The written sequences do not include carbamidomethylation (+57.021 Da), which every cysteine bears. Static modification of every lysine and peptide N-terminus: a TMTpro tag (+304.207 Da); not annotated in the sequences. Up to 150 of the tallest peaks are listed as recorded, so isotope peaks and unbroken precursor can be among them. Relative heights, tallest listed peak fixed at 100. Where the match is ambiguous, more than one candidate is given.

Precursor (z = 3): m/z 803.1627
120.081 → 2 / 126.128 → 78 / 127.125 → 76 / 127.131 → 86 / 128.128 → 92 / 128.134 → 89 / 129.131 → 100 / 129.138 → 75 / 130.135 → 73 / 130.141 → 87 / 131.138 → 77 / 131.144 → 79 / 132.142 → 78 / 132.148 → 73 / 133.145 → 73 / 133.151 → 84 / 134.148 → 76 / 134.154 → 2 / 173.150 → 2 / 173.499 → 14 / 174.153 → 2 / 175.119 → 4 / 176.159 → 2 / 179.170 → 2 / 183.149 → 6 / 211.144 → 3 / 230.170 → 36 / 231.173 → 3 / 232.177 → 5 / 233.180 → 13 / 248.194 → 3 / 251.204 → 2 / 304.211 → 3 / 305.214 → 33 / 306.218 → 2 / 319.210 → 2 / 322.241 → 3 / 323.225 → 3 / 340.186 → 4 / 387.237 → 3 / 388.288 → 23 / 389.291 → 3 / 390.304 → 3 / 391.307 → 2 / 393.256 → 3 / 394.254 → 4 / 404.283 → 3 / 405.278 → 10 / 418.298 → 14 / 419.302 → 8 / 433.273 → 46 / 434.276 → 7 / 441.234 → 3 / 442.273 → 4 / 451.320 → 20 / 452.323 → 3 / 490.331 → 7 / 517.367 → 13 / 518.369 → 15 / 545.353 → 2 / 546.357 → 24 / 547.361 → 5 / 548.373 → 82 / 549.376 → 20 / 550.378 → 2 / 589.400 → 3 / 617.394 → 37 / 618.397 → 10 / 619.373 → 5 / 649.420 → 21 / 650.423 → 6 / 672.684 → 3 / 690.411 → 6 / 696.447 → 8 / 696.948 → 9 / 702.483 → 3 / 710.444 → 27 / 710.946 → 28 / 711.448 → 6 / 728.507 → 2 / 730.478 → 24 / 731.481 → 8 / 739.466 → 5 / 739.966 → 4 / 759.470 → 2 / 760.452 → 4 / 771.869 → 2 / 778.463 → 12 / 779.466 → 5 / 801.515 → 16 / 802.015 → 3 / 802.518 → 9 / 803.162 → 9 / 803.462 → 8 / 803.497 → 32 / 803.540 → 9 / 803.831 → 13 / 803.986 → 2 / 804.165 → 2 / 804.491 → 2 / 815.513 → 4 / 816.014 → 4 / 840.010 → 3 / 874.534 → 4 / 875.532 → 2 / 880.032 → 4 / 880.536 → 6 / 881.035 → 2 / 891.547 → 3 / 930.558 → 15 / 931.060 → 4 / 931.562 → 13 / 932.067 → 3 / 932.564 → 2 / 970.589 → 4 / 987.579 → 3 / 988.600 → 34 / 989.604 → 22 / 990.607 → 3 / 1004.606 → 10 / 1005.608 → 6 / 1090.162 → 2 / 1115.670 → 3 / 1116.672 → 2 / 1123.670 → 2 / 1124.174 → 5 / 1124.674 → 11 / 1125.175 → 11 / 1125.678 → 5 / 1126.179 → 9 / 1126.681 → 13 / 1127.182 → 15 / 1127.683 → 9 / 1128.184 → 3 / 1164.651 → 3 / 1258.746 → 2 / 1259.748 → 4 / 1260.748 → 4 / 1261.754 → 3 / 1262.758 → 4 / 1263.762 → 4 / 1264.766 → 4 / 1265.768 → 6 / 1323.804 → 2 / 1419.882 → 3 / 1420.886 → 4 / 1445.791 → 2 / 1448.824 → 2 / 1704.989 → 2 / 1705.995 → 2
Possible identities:
#1 QLALAEGKPIETPK (99%)
Calculated monoisotopic mass: 2406.4668 Da | Mass error: -0.2 ppm | Explained intensity: 81% | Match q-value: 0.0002 | Protein: Methionine--tRNA ligase, cytoplasmic (Mars1, D3Z941) | Organism: Rattus norvegicus | Stretches of unproven order: none
Peak assignments: 126.128 -> tag reporter, 127.125 -> tag reporter, 127.131 -> tag reporter, 128.128 -> tag reporter, 128.134 -> tag reporter, 129.131 -> tag reporter, 129.138 -> tag reporter, 130.135 -> tag reporter, 130.141 -> tag reporter, 131.138 -> tag reporter, 131.144 -> tag reporter, 132.142 -> tag reporter, 132.148 -> tag reporter, 133.145 -> tag reporter, 133.151 -> tag reporter, 134.148 -> tag reporter, 134.154 -> tag reporter, 183.149 -> int. PI-CO, 211.144 -> int. PI, 305.214 -> intact tag, 306.218 -> intact tag isotope, 340.186 -> int. PIE, 405.278 -> a1, 433.273 -> b1, 434.276 -> b1 isotope, 441.234 -> int. PIET, 451.320 -> y1, 452.323 -> y1 isotope, 490.331 -> int. GK, 546.357 -> b2, 547.361 -> b2 isotope, 548.373 -> y2, 549.376 -> y2 isotope, 550.378 -> y2 2nd isotope, 589.400 -> a3, 617.394 -> b3, 618.397 -> b3 isotope, 619.373 -> int. EGK, 649.420 -> y3, 650.423 -> y3 isotope, 690.411 -> int. AEGK, 702.483 -> a4, 710.444 -> b8++, 710.946 -> b8++ isotope, 711.448 -> b8++ 2nd isotope, 730.478 -> b4, 731.481 -> b4 isotope, 739.466 -> y8++, 739.966 -> y8++ isotope, 760.452 -> y4-H2O, 778.463 -> y4, 779.466 -> y4 isotope, 801.515 -> b5, 802.518 -> b5 isotope, 803.162 -> parent+++, 815.513 -> b10++, 816.014 -> b10++ isotope, 880.032 -> b11++, 880.536 -> b11++ isotope, 881.035 -> b11++ 2nd isotope, 891.547 -> y5, 930.558 -> b6, 931.562 -> b6 isotope, 932.564 -> b6 2nd isotope, 970.589 -> y6-H2O, 987.579 -> b7, 988.600 -> y6, 989.604 -> y6 isotope, 990.607 -> y6 2nd isotope, 1419.882 -> b8, 1420.886 -> b8 isotope

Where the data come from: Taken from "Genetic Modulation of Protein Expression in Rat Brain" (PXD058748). The sample derives from Rattus norvegicus. Sample conditions: material: whole brain. Protein cleavage by trypsin. The mass spectrometer used was Orbitrap Fusion, with HCD as the fragmentation method.